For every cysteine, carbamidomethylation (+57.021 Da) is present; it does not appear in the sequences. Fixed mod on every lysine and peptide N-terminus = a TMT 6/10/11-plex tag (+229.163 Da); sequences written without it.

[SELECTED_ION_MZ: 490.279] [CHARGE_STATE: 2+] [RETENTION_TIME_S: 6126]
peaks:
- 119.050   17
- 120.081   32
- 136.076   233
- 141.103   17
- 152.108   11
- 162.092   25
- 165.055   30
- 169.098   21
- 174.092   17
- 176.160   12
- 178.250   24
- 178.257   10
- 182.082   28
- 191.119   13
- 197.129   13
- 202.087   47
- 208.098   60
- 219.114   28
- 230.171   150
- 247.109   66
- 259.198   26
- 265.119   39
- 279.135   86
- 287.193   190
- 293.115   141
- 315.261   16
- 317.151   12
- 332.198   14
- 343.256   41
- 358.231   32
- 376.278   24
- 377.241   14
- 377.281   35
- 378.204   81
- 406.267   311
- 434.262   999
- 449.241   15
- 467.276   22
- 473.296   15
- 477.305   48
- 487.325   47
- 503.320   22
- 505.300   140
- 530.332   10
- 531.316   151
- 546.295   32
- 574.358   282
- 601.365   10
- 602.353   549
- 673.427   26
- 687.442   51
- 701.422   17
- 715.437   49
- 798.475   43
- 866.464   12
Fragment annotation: 182.082: y1 +Y; 279.135: y2 +P; 378.204: y3 +V; 358.231: b2 +AG; 505.300: b3 +F; 602.353: b4 +P; 701.422: b5 +V; 798.475: b6 +P; 477.305: a3; 574.358: a4; 673.427: a5; 120.081: Imm-F; 136.076: Imm-Y; 230.171: tag ion
Top hit: AGFPVPY [probable, 90%]
Modified residues: only the fixed ones; Molecular formula: C46[13C]4H71N8[15N]O11; Calculated mass: 978.5378 Da; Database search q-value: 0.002; Taxon: Desulfitobacterium hafniense

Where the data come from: Sample species: Desulfitobacterium hafniense DCB-2. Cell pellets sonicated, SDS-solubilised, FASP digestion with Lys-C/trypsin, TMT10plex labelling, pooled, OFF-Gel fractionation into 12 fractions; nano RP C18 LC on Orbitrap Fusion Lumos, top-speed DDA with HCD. Experimental condition: strain: DCB-2; material: cells; extract: OFF-Gel peptide fraction; fraction: 06. Protein digestion was performed with trypsin. Peptides were fragmented with HCD and the spectra were recorded on Orbitrap Fusion Lumos.